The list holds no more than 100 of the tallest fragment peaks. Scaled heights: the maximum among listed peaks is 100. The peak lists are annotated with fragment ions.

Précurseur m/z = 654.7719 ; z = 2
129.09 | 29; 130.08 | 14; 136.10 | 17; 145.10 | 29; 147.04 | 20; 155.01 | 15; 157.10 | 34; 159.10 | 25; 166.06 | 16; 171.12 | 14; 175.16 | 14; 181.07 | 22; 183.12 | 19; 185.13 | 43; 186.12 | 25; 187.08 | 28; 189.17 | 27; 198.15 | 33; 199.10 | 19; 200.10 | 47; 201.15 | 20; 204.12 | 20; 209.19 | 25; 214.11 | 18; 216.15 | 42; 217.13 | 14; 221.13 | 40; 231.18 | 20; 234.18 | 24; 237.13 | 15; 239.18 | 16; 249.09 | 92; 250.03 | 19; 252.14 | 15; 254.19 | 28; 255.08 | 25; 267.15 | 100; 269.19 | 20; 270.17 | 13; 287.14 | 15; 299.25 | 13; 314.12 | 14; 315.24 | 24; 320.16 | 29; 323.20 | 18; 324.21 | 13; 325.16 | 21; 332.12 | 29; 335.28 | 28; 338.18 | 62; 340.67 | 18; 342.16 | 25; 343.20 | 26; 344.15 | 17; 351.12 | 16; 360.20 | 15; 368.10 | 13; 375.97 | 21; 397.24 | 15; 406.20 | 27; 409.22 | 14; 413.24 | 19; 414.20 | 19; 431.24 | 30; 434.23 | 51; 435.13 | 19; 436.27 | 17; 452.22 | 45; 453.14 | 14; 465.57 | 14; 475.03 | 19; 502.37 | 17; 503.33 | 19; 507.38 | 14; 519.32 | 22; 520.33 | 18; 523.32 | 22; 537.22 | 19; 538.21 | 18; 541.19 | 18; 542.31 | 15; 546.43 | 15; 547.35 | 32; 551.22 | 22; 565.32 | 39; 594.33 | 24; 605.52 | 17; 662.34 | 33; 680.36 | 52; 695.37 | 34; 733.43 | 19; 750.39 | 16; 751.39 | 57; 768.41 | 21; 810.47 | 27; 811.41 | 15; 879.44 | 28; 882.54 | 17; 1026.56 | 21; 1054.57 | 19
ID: no reliable match

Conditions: Derived from Mus musculus. Instrument | Orbitrap Fusion Lumos. Expect fragment mass errors of up to 0.5 m/z.